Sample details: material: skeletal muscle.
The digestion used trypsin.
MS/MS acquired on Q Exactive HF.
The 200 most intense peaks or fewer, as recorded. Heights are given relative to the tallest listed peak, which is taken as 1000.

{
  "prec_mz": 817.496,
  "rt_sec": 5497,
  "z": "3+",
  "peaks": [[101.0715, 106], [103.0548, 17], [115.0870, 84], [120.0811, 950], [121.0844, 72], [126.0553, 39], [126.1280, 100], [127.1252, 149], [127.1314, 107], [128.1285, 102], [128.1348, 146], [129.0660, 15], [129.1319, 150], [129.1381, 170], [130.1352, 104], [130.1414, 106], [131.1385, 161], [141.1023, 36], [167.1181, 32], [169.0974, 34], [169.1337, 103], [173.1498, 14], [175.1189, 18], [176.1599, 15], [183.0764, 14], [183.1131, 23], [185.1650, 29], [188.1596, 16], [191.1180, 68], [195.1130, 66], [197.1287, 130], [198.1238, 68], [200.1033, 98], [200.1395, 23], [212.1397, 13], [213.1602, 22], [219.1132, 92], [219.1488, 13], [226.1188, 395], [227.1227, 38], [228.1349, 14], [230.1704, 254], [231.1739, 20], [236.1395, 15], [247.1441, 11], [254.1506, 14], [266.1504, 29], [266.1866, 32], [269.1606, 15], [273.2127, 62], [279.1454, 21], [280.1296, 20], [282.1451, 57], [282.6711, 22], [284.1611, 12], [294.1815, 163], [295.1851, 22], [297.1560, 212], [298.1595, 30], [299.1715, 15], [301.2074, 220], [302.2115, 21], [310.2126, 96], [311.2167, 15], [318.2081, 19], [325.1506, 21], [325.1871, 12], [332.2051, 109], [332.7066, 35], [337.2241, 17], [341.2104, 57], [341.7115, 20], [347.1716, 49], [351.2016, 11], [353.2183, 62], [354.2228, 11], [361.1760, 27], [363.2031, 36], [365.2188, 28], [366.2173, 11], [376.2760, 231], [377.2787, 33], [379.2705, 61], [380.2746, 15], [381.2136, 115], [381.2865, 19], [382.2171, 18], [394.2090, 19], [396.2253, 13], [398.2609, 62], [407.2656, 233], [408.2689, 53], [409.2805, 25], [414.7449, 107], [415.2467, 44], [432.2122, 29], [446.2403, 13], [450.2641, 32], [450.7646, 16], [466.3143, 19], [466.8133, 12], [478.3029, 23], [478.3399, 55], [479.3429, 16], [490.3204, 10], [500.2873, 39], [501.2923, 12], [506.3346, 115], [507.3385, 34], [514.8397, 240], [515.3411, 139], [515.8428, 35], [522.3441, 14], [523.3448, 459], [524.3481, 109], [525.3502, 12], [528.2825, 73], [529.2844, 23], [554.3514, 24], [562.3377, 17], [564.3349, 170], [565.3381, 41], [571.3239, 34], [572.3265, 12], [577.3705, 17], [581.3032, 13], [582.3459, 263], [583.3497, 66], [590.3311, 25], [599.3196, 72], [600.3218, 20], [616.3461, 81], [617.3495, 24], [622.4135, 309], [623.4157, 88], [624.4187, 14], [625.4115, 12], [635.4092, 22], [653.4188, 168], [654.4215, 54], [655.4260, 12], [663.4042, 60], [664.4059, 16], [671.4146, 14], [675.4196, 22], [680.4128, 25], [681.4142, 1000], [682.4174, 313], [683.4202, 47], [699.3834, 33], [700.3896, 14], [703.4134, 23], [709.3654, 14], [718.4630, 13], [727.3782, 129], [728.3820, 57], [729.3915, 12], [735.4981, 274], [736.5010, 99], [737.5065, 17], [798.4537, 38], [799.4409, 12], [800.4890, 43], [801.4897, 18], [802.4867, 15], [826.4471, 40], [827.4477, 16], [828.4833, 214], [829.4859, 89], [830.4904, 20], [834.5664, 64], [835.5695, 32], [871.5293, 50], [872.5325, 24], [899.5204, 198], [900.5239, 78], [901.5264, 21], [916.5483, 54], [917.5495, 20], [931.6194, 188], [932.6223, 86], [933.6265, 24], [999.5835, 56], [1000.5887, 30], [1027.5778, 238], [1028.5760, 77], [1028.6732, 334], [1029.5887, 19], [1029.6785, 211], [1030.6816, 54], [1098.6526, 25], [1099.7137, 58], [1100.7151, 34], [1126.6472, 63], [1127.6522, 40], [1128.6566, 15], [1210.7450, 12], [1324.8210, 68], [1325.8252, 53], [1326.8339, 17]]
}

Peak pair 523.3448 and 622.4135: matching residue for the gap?
Peak-to-peak difference 99.0687; matches valine (V), residue mass 99.0684.

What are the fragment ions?
376.28: y1, 523.34: y2, 622.41: y3, 735.50: y4, 834.57: y5, 931.62: y6, 466.31: y6^2, 1028.67: y7, 514.84: y7^2, 1099.71: y8, 1324.82: y10, 301.21: b1, 398.26: b2, 582.35: b4, 681.41: b5, 828.48: b6, 899.52: b7, 1027.58: b8, 1126.65: b9, 1210.75: y9-17, 564.33: b4-18, 663.40: b5-18, 273.21: a1, 554.35: a4, 653.42: a5, 800.49: a6, 871.53: a7, 999.58: a8, 1098.65: a9, 141.10: int. AP-28, 167.12: int. PP-28, 169.10: int. AP, 169.13: int. VP-28, 185.17: int. VL-28, 191.12: int. FA-28, 195.11: int. PP, 197.13: int. VP, 198.12: int. PQ-28, 200.10: int. AQ, 200.14: int. QV-28, 213.16: int. VL, 219.11: int. FA, 219.15: int. VF-28, 226.12: int. PQ, 228.13: int. QV, 247.14: int. VF, 266.15: int. APP, 282.15: int. PPS, 284.16: int. PSV, 294.18: int. PPV, 297.16: int. PQA, 299.17: int. AQV, 310.21: int. PVL, 325.19: int. QVP, 347.17: int. FAQ, 365.22: int. APPV, 381.21: int. PPSV, 394.21: int. PQAP, 396.23: int. AQVP, 407.27: int. PPVL, 409.28: int. PVLV, 446.24: int. VFAQ, 506.33: int. PPVLV, 528.28: int. PPSVF, 590.33: int. PQAPPV, 599.32: int. PPSVFA, 101.07: imm. Q, 120.08: imm. F, 230.17: intact tag, 126.13: reporter, 127.13: reporter, 127.13: reporter, 128.13: reporter, 128.13: reporter, 129.13: reporter, 129.14: reporter, 130.14: reporter, 130.14: reporter, 131.14: reporter, 121.08: imm. F isotope, 227.12: int. PQ isotope, 231.17: intact tag isotope, 295.19: int. PPV isotope, 298.16: int. PQA isotope, 302.21: b1 isotope, 311.22: int. PVL isotope, 377.28: y1 isotope, 382.22: int. PPSV isotope, 408.27: int. PPVL isotope, 466.81: y6^2 isotope, 507.34: int. PPVLV isotope, 515.34: y7^2 isotope, 515.84: y7^2 2nd isotope, 524.35: y2 isotope, 525.35: y2 2nd isotope, 529.28: int. PPSVF isotope, 565.34: b4-18 isotope, 583.35: b4 isotope, 600.32: int. PPSVFA isotope, 623.42: y3 isotope, 624.42: y3 2nd isotope, 654.42: a5 isotope, 655.43: a5 2nd isotope, 664.41: b5-18 isotope, 682.42: b5 isotope, 683.42: b5 2nd isotope, 736.50: y4 isotope, 737.51: y4 2nd isotope, 801.49: a6 isotope, 802.49: a6 2nd isotope, 829.49: b6 isotope, 830.49: b6 2nd isotope, 835.57: y5 isotope, 872.53: a7 isotope, 900.52: b7 isotope, 901.53: b7 2nd isotope, 932.62: y6 isotope, 933.63: y6 2nd isotope, 1000.59: a8 isotope, 1028.58: b8 isotope, 1029.68: y7 isotope, 1030.68: y7 2nd isotope, 1100.72: y8 isotope, 1127.65: b9 isotope, 1128.66: b9 2nd isotope, 1325.83: y10 isotope, 1326.83: y10 2nd isotope

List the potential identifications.
(+229.16)-APPSVFAQVPQAPPVLVFK(+229.16) [99%]

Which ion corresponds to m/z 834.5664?
m/z 834.5664 is y5: the last 5 residues (VLVFK), charge 1+.

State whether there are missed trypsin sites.
Missed cleavages: none.

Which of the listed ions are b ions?
b1, b2, b4, b5, b6, b7, b8 and b9.